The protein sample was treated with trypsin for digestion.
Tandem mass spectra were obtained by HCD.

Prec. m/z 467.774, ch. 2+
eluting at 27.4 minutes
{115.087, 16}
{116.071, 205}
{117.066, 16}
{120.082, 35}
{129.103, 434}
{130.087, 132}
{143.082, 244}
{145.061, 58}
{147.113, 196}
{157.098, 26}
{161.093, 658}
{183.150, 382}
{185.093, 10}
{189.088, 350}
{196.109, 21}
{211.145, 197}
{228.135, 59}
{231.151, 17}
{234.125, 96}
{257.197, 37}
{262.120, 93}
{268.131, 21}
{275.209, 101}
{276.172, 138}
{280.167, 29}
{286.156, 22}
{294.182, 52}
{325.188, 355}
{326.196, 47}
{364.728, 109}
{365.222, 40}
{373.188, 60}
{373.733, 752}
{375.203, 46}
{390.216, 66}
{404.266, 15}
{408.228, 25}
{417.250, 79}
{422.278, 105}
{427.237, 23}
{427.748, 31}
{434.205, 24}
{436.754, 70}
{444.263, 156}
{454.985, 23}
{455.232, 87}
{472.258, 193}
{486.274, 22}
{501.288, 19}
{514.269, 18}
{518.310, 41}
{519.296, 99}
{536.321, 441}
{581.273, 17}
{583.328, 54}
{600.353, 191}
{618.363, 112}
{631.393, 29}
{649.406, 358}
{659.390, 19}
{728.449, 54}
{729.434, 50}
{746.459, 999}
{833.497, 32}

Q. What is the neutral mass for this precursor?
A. With 1.00728 as the proton mass, (m/z − 1.00728) × 2 = 933.533 Da.

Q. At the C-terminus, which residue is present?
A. Lysine, i.e. K.

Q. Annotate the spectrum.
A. 120.082 (Imm-F), 129.103 (y1-H2O), 130.087 (y1-NH3), 147.113 (y1), 157.098 (SP-CO internal), 161.093 (a2), 183.150 (PL-CO internal), 185.093 (SP internal), 189.088 (b2), 211.145 (PL internal), 228.135 (LN internal), 234.125 (NF-CO internal), 257.197 (y2-H2O), 262.120 (NF internal), 268.131 (b3-H2O), 275.209 (y2), 276.172 (FK internal), 325.188 (PLN internal), 365.222 (y6-NH3++), 373.733 (y6++), 375.203 (LNF internal), 390.216 (NFK internal), 404.266 (y3-H2O), 417.250 (y7++), 422.278 (y3), 472.258 (PLNF internal), 518.310 (y4-H2O), 519.296 (y4-NH3), 536.321 (y4), 600.353 (PLNFK internal), 649.406 (y5), 729.434 (y6-NH3), 746.459 (y6), 833.497 (y7)

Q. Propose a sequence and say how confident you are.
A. TSPLNFKK
Conf.: 0.99